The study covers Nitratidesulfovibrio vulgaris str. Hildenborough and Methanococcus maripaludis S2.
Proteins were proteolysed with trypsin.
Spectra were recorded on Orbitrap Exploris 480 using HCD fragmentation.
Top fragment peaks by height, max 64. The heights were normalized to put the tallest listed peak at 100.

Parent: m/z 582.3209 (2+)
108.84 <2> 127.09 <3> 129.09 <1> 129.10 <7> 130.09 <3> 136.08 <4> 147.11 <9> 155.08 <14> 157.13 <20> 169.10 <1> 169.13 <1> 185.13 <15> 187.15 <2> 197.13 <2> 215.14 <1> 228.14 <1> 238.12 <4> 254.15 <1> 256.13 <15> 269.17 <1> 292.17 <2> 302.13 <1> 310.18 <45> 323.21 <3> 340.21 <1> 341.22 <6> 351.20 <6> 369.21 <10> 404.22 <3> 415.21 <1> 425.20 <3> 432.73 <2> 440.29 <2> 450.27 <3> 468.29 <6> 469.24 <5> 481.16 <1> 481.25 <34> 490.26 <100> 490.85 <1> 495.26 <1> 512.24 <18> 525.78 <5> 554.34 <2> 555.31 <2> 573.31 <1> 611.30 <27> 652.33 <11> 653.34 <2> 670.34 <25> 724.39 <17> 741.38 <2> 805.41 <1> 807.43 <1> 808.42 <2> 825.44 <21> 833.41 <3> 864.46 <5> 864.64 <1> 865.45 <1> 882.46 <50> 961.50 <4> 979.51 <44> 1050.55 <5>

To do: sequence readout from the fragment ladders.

The 2+ precursor at m/z 582.3209 corresponds to a neutral mass of 1162.627 Da.

y series, reading in from the C-terminus, initial value water plus a proton (19.018):
y1 147.11: +128.09 = K
y2 310.18: +163.07 = Y
y3 425.20: +115.02 = D
y4 512.24: +87.04 = S
y5 611.30: +99.06 = V
y6 724.39: +113.09 = L/I
y7 825.44: +101.05 = T
y8 882.46: +57.02 = G
y9 979.51: +97.05 = P
y10 1050.55: +71.04 = A
The whole peptide (MH+) lies 113.08 above the last y ion, matching L/I

Peptide matched to the spectrum: IAPGTIVSDYK, computed mass 1162.623 Da. The steps do not tell L from I, so the letters chosen there are not shown by the ladders.

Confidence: almost certain, 99%
What each peak is: 127.09 internal-PG-CO | 129.10 y1-H2O | 130.09 y1-NH3 | 136.08 imm Y | 147.11 y1 | 155.08 internal-PG | 157.13 a2 | 169.10 internal-AP | 185.13 b2 | 187.15 internal-TI-CO | 197.13 internal-TI-H2O | 215.14 internal-TI | 238.12 internal-PGT-H2O | 256.13 internal-PGT | 292.17 y2-H2O | 302.13 internal-VSD | 310.18 y2 | 369.21 internal-PGTI | 404.22 y7-H2O 2+ | 425.20 y3 | 432.73 y8-H2O 2+ | 481.25 y9-H2O 2+ | 490.26 y9 2+ | 512.24 y4 | 525.78 y10 2+ | 573.31 parent-H2O 2+ | 611.30 y5 | 724.39 y6 | 807.43 y7-H2O | 808.42 y7-NH3 | 825.44 y7 | 882.46 y8 | 961.50 y9-H2O | 979.51 y9 | 1050.55 y10